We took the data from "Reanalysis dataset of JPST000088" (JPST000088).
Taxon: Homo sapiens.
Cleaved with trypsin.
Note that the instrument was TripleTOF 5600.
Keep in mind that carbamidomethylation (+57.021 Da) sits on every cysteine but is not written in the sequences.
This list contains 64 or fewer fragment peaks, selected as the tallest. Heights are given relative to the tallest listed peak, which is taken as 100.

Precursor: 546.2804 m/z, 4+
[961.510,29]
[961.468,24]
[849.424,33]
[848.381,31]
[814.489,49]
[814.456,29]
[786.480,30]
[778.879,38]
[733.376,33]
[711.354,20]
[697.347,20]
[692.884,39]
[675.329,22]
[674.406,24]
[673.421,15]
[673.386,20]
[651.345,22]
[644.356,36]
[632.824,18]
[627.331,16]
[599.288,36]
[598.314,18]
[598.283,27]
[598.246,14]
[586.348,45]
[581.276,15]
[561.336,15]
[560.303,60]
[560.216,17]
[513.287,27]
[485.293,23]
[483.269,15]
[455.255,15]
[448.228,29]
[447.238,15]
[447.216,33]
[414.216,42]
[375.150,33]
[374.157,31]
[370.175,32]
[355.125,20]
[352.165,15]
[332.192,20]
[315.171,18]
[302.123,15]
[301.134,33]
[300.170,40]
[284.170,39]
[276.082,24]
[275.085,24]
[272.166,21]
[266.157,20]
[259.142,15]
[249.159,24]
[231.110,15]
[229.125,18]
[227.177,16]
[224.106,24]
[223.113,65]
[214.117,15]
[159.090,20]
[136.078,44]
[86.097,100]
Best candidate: IWNVIYEENCFKPQTIK
Estimated probability: 90%
Modified residues: only the fixed ones
Elemental formula: C101H152N24O28S
Monoisotopic mass: 2181.0929 Da
Error: -0.2 ppm
Intensity explained: 21%
Backbone bonds with an ion: 6 of 16
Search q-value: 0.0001
From protein: ERO1-like protein alpha (ERO1A, Q96HE7)
Residues: 199-215
Organism: Homo sapiens
Measured neutral mass: 2181.092 Da
Residues the ladder does not order: I1-W2, E8-K17
Annotated peaks: immonium L/I 86.10; immonium Y 136.08; immonium W 159.09; b(2)+ 300.17; b(3)+ 414.22; a(4)+ 485.29; b(4)+ 513.29; y(10)++ 632.82; y(11)++ 697.35; y(12)++ 778.88